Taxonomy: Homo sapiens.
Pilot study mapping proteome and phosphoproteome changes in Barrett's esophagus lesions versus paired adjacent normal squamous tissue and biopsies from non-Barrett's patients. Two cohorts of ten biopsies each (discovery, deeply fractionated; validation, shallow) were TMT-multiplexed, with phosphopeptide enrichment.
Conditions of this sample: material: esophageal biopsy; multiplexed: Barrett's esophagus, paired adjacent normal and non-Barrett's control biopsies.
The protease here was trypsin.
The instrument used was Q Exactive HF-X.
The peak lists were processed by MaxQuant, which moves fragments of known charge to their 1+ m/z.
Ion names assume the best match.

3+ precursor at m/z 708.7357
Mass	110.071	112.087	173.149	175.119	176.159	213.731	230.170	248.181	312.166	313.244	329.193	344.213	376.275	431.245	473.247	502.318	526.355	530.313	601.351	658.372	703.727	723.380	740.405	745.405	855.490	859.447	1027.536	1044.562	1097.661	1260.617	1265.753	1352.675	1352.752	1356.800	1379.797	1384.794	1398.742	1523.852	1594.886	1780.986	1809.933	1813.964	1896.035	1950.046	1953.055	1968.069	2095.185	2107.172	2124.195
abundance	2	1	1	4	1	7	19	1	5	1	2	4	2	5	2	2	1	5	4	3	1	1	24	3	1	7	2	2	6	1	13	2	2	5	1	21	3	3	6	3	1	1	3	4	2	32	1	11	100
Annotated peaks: 175.12 y1 +R | 329.19 y3 +PG | 473.25 y5 +GS | 740.41 y8 +PGL | 1097.66 y9 +K(tmt) | 1265.75 y11 +PA | 1379.80 y12 +N | 1523.85 y14 +GS | 1594.89 y15 +A | 1780.99 y17 +SV | 344.21 b1 +(tmt)-N | 431.25 b2 +S | 530.31 b3 +V | 601.35 b4 +A | 658.37 b5 +G | 745.41 b6 +S | 859.45 b7 +N | 1027.54 b9 +PA | 1384.79 b10 +K(tmt) | 312.17 y3-NH3 | 723.38 y8-NH3 | 502.32 a3 | 1356.80 a10 | 2124.20 p | 526.36 int PAK(tmt) | 112.09 immonium R-NH3 | 230.17 intact tag
Peptide: (tmt)-NSVAGSNPAK(tmt)PGLGSPGR
Conf.: 0.99
Modifications: a TMT 6/10/11-plex tag on the N-terminus and a TMT 6/10/11-plex tag on K10
Molecular formula: C85[13C]8H156N26[15N]2O28
Monoisotopic mass: 2123.1853 Da
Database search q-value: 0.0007
From protein: Ankyrin repeat and LEM domain-containing protein 2 (ANKLE2, Q86XL3)
Taxon: Homo sapiens
Precursor neutral mass: 2123.185 Da